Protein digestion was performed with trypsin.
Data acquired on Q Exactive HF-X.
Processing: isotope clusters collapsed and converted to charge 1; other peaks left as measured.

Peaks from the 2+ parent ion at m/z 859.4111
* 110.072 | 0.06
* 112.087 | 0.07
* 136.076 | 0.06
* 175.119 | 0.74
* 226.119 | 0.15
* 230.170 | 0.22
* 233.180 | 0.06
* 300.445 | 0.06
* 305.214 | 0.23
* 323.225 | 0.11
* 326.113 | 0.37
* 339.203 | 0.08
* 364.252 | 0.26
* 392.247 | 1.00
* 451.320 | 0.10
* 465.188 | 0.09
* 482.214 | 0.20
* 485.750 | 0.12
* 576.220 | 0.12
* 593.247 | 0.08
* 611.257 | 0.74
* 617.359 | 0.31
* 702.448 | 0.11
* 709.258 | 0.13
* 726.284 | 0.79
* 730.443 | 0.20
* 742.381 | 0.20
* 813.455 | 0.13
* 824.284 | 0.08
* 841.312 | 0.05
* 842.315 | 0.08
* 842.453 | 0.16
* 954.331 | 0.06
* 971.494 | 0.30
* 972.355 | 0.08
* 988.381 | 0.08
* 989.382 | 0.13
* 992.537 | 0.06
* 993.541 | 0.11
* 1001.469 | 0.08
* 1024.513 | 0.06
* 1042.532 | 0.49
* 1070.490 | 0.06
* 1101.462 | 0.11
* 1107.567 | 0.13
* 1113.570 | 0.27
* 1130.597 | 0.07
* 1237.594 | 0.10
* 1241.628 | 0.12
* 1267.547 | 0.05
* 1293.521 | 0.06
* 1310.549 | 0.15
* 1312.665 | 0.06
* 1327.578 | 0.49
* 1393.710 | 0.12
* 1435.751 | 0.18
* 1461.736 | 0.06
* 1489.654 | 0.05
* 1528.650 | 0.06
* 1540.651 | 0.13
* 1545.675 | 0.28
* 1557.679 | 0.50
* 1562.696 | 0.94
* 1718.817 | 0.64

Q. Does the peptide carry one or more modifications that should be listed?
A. Yes, the peptide is modified: a TMTpro tag on the N-terminus and trioxidation on C10.

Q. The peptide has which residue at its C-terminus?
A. Arginine, symbol R.

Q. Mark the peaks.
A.
* 112.09 = imm(R-NH3)
* 175.12 = y1
* 226.12 = internal PQ
* 305.21 = whole tag
* 326.11 = y2
* 339.20 = internal PQI
* 364.25 = a1
* 392.25 = b1
* 465.19 = y3-NH3
* 482.21 = y3
* 593.25 = y4-H2O
* 611.26 = y4
* 617.36 = b3
* 702.45 = a4
* 709.26 = y5-NH3
* 726.28 = y5
* 730.44 = b4
* 824.28 = y6-NH3
* 841.31 = y6
* 988.38 = y7
* 992.54 = b6
* 1101.46 = y8
* 1107.57 = b7

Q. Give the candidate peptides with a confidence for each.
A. [TMTpro]-SPQIFDDERC[Trioxidation]R, 90%

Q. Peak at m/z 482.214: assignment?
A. Assignment for m/z 482.214: y3, i.e. the last 3 residues (RCR), charge 1+.

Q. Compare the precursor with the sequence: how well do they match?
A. m/z (calc) = 859.4104; error = +0.8 ppm.

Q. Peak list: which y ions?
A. y1, y2, y3, y4, y5, y6, y7 and y8.